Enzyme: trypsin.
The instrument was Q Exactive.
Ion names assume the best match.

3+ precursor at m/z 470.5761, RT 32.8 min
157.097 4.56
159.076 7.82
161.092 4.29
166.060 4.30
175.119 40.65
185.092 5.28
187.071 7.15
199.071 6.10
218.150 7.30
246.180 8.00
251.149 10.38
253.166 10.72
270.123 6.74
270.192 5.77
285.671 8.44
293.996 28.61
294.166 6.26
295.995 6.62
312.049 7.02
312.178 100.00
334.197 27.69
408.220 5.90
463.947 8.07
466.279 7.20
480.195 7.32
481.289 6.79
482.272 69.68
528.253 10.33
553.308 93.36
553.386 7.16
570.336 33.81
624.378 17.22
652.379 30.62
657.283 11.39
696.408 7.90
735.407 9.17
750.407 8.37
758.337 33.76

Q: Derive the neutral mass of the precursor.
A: That works out to 1408.706 Da: (m/z − 1.00728) × 3.

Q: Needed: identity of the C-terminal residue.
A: Arginine, R.

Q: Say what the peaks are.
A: y1 +R (175.119); y2 +H (312.178); y4 +TD (528.253); y6 +TE (758.337); b2 +LR (270.192); b4 +PD (482.272); b5 +A (553.308); b6 +V (652.379); y2-H2O (294.166); b2-NH3 (253.166); b7-H2O (735.407); int(DA-CO) (159.076); int(DA) (187.071)

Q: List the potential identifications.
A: LRPDAVTETDHR - 99%